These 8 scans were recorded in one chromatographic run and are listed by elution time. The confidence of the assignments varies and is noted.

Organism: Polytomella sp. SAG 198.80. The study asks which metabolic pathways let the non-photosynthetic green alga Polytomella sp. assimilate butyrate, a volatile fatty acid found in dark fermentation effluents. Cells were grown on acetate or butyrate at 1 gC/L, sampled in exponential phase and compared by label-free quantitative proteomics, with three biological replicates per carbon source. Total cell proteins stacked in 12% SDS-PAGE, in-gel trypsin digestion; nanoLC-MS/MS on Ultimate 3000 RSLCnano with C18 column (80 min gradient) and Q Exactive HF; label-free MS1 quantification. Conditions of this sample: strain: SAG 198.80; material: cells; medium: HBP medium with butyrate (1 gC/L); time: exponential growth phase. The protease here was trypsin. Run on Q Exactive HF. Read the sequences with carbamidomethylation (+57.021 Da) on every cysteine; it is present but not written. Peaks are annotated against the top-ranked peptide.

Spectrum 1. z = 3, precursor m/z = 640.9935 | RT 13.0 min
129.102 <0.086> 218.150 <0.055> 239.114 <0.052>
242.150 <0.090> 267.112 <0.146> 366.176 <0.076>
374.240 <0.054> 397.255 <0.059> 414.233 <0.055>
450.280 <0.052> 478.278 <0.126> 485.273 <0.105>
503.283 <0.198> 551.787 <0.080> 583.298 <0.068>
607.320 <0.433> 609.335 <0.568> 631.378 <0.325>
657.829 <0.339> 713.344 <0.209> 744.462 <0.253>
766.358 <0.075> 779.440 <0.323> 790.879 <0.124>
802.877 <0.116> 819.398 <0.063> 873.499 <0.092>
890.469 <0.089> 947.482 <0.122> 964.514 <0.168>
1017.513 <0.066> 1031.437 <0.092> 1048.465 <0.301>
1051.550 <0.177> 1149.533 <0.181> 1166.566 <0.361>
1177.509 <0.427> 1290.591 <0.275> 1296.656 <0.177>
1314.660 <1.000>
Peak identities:
ion	m/z
y1-H2O	129.102
y2	218.150
b3	242.150
int VHE	366.176
y4	374.240
int KEGV	414.233
a5	450.280
b5	478.278
y5-H2O	485.273
y5	503.283
y10(2+)	551.787
b6	607.320
y6	631.378
y12(2+)	657.829
y13-H2O(2+)	713.344
y7	744.462
y14(2+)	790.879
b15(2+)	802.877
b8	819.398
y8	873.499
b10-NH3	1031.437
b10	1048.465
b11	1177.509
b12	1290.591
y12-H2O	1296.656
y12	1314.660
ID: AGLVHEPDNDELKEGVAK, probability 0.99

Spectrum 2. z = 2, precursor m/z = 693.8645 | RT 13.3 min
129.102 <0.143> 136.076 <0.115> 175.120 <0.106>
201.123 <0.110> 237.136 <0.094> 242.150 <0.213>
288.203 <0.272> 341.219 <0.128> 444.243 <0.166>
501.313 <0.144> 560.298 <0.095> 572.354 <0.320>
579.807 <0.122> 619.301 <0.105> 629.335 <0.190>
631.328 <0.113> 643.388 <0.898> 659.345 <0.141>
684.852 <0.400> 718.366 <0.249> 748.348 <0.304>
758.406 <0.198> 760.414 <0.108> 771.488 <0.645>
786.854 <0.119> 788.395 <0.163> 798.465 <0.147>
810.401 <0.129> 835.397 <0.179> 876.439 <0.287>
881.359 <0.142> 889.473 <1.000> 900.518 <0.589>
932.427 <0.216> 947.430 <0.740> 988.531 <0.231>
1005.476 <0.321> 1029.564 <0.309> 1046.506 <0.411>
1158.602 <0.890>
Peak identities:
ion	m/z
y1	175.120
a2	201.123
y5	501.313
y6	572.354
y11(2+)	579.807
y12(2+)	629.335
y7	643.388
prec-H2O(2+)	684.852
y8	771.488
y9	900.518
y10	1029.564
y11	1158.602
ID: EVEEEKAAAALAR, probability 0.99

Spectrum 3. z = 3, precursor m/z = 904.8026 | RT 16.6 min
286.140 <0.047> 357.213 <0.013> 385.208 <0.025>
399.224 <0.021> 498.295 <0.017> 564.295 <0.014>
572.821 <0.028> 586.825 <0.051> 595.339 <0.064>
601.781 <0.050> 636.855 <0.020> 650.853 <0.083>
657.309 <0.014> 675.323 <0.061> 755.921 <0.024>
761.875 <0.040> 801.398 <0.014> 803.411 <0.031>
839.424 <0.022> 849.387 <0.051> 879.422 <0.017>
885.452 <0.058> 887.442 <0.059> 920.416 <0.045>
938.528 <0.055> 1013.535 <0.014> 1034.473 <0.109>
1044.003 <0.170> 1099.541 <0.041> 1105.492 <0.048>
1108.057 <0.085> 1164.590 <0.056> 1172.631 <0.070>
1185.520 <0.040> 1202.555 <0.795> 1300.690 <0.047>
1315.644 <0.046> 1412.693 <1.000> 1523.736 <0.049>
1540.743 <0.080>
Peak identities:
ion	m/z
b3	286.140
a4	357.213
b4	385.208
int GEVL	399.224
b5	498.295
b11(2+)	586.825
y11(2+)	601.781
b12(2+)	650.853
int PNTPHQ	675.323
b14(2+)	755.921
y14-H2O(2+)	761.875
y15(2+)	839.424
y7	849.387
y16-NH3(2+)	879.422
y8	920.416
b9	938.528
y9	1034.473
y19(2+)	1044.003
y20-NH3(2+)	1099.541
y10	1105.492
y20(2+)	1108.057
y21(2+)	1164.590
b11	1172.631
y11-NH3	1185.520
y11	1202.555
b12	1300.690
y12	1315.644
y13	1412.693
y14-NH3	1523.736
y14	1540.743
ID: VGEVLKPNTPHQPLPANAGQECLSR, probability 0.99

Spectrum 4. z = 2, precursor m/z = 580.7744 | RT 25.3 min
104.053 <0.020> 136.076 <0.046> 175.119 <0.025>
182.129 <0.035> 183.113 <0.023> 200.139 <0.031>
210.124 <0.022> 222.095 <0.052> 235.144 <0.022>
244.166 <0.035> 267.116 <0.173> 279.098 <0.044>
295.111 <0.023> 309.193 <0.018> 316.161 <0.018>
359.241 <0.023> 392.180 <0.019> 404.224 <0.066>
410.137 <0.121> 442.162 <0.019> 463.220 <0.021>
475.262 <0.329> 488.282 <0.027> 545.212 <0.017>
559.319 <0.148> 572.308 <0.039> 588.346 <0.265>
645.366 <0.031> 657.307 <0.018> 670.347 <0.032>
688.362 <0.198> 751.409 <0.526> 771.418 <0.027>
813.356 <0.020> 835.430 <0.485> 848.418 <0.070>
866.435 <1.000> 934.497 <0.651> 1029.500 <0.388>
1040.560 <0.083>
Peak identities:
ion	m/z
Imm-M	104.053
Imm-Y	136.076
y1	175.119
a2	267.116
int YD	279.098
b2	295.111
y3-NH3	316.161
int DYL	392.180
y4	404.224
b3	410.137
int YDY	442.162
int DYLA	463.220
y5	475.262
y6	588.346
y7	751.409
y8-H2O	848.418
y8	866.435
y9	1029.500
ID: MYDYLAATGR, probability 0.99

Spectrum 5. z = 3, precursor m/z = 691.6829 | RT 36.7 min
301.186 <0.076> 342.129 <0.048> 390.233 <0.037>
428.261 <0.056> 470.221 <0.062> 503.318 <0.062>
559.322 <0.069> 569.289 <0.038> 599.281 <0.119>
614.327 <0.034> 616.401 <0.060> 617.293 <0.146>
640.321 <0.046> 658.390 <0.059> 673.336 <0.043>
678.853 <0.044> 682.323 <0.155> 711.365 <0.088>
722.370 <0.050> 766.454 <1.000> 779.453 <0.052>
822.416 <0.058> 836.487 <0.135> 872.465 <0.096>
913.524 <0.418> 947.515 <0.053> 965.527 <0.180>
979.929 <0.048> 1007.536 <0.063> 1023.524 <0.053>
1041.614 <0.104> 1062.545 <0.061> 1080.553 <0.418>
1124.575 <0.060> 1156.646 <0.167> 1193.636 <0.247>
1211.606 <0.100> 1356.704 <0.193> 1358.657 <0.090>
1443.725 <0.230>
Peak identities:
ion	m/z
y3	390.233
y4	503.318
y5	616.401
y11(2+)	678.853
y12(2+)	722.370
y14(2+)	822.416
y7	836.487
y8-H2O	947.515
y8	965.527
y9-H2O	1062.545
y9	1080.553
y10	1193.636
y11	1356.704
y12	1443.725
ID: TGGTLAESYLDEGYILDKK, probability 0.99

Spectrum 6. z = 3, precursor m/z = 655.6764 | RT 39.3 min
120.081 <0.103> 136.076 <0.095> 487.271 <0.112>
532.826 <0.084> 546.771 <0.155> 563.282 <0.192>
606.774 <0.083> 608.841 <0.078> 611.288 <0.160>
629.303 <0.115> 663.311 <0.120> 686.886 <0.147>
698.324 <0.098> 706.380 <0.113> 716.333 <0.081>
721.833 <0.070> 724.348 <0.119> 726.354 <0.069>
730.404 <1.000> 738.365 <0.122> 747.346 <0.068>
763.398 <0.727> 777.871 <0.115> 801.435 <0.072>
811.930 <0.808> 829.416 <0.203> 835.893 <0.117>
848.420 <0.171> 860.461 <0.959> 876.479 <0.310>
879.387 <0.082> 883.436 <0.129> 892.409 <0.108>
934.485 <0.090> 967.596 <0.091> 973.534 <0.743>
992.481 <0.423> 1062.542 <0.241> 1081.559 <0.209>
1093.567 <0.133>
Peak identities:
ion	m/z
Imm-F	120.081
Imm-Y	136.076
y8(2+)	487.271
y4	563.282
b5-H2O	611.288
b5	629.303
y6	763.398
b7	829.416
y7	876.479
y8	973.534
b8	992.481
ID: KHSEFISYPISLWTEK, probability 0.90

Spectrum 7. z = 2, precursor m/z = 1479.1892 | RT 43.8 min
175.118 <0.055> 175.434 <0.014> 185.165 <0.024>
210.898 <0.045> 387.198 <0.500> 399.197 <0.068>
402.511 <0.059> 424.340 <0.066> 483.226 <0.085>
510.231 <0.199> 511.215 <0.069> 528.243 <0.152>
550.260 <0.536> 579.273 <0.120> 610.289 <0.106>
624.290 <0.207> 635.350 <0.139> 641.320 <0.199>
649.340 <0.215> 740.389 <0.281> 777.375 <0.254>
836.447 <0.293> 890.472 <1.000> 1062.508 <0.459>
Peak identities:
ion	m/z
y1	175.118
a2	185.165
y3	387.198
int NANV	399.197
y4	550.260
b6-NH3	624.290
b6	641.320
y5	649.340
b7	740.389
y6	777.375
b8-NH3	836.447
y7	890.472
y9	1062.508
ID: VIENANVIM(ox)ATYQDDAMGDIQVYPDR, probability 0.50 / VIENANVIMATYQDDAM(ox)GDIQVYPDR, probability 0.40

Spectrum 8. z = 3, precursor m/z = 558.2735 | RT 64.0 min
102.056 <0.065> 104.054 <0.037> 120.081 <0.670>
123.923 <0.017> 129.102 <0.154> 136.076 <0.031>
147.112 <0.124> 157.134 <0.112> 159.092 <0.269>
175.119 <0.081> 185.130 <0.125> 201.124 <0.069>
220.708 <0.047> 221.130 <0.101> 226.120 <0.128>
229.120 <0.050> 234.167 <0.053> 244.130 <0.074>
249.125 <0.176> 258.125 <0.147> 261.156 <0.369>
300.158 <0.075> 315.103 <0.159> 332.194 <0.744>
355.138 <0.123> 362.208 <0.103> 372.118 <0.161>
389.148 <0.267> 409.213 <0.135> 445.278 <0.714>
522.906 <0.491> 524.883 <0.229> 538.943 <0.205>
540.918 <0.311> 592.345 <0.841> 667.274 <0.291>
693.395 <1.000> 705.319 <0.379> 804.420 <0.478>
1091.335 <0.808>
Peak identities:
ion	m/z
Imm-E	102.056
Imm-M	104.054
Imm-F	120.081
y1-H2O	129.102
y1	147.112
a2	157.134
Imm-W	159.092
b2	185.130
int TF-CO	221.130
y2-NH3	244.130
int TF	249.125
int AW	258.125
y2	261.156
y3	332.194
int TFL	362.208
int WSD	389.148
y4	445.278
y5	592.345
y6	693.395
y7-H2O	804.420
ID: IAWSDMFETFLANK, probability 0.99